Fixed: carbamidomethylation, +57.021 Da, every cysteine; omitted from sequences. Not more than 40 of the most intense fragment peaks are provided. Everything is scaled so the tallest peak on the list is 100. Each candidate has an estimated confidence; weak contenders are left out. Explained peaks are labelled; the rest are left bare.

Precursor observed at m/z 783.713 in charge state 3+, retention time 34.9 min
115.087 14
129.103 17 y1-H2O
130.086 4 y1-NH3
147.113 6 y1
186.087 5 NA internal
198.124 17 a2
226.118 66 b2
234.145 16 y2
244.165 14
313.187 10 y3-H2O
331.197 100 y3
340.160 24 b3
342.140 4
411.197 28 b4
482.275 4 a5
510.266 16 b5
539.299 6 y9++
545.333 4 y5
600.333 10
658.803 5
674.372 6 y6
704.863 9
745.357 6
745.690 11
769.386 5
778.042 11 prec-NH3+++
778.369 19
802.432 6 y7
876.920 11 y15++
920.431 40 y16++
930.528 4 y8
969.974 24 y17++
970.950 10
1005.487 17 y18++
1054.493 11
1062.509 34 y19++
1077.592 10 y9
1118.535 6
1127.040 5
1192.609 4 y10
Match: PQNAVSSEETNDFKQETLPSK
Confidence: 0.99
Mods: none; Theoretical neutral mass: 2348.1132 Da; Intensity explained: 79%; Cleavages seen: 14 of 20; Protein: Osteopontin (SPP1, P10451); Position in protein: 57-77; Measured neutral mass: 2348.117 Da; Residues whose order the peaks leave open: P1-Q2, S7-N11, T17-L18

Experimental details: Sample origin: Homo sapiens. How were the ions fragmented? By HCD.